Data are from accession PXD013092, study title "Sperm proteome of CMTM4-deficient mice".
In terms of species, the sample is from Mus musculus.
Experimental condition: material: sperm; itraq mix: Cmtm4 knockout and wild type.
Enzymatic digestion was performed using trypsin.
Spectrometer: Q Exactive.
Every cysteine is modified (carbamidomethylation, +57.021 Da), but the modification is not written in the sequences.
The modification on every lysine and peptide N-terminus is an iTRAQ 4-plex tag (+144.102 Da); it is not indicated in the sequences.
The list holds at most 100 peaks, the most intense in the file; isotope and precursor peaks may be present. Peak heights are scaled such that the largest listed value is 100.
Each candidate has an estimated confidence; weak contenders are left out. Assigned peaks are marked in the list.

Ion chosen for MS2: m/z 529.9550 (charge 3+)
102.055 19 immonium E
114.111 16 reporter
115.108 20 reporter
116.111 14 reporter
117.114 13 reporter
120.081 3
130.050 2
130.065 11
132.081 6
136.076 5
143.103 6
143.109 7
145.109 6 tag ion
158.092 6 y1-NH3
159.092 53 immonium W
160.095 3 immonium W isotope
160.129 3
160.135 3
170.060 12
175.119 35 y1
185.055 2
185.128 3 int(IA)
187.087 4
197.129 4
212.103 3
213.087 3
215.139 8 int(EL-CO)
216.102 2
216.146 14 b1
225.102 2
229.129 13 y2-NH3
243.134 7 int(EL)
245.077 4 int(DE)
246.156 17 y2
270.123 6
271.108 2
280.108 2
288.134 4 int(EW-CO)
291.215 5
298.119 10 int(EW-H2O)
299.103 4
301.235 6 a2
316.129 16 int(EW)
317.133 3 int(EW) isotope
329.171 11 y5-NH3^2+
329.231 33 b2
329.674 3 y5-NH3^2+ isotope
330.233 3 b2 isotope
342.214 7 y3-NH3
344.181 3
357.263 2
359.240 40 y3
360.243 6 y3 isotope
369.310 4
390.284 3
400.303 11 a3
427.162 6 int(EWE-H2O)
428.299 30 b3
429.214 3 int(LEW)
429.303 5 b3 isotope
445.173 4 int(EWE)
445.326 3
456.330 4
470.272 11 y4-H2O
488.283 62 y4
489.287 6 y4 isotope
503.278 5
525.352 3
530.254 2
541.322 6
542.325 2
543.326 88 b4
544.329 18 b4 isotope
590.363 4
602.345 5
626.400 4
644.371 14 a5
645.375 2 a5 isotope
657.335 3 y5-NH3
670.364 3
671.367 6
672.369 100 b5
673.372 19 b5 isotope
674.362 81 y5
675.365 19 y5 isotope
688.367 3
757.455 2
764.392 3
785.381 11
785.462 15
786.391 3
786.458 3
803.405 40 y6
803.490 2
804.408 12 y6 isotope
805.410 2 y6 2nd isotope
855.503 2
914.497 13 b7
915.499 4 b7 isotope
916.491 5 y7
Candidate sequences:
1. ALVDELEWEIAR (confidence 0.99)
Modifications: only the fixed ones | From protein: Protein canopy homolog 2 (Cnpy2, Q9QXT0) | Taxon: Mus musculus | Order not fixed by the main ion series: none